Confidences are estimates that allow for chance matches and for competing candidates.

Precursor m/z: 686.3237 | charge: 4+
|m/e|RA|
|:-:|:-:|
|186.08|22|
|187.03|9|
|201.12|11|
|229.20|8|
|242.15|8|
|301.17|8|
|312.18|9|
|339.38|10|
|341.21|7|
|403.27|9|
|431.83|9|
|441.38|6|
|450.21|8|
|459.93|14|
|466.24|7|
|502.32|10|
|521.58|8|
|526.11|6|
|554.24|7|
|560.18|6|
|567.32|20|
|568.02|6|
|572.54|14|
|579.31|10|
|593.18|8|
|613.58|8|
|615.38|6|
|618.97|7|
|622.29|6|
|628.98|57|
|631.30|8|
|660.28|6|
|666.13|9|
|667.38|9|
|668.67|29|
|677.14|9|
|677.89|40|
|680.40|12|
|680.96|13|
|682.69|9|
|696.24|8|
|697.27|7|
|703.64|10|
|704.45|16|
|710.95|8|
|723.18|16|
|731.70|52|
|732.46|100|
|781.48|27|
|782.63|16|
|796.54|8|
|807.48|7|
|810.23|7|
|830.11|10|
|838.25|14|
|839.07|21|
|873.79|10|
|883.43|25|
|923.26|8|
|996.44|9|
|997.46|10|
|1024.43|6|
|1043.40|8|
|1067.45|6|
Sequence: EPIQEVNADANVGSGKPGEENEHHGK, 90%
Elemental formula: C113H176N36O44; Monoisotopic mass: 2741.2641 Da; Matched intensity: 25%; Cleavages seen: 9 of 25; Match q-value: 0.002; Protein match: Cytoskeleton-associated protein 2 (Ckap2, Q3V1H1); Species: Mus musculus
Peak assignments: 341.21: y3; 567.32: y10++; 631.30: y11++; 731.70: y14++; 781.48: y15++; 838.25: y16++; 696.24: b6; 810.23: b7; 996.44: b9; 1067.45: b10; 186.08: y2-H2O; 450.21: b4-H2O; 579.31: b5-H2O; 796.54: b16-H2O++; 312.18: a3

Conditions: Sampled organism(s): Mus musculus. The study asks which proteins the TP53 target E3 ubiquitin ligase RNF144B controls during suppression of transformation. Oncogene-expressing (E1A and HRas G12V) mouse embryonic fibroblasts carrying a control shRNA against Renilla luciferase or an shRNA against Rnf144b were compared by label-free steady-state proteomics in three biological replicates each. The sample: material: oncogene-expressing (E1A, HRas G12V) mouse embryonic fibroblasts; genotype: Rnf144b knockdown (shRNA); medium: DMEM with 10% FBS. Cleaved with trypsin. Fragment spectra were generated by HCD and measured on Orbitrap Eclipse. Fragment m/z values are accurate only to about 0.5.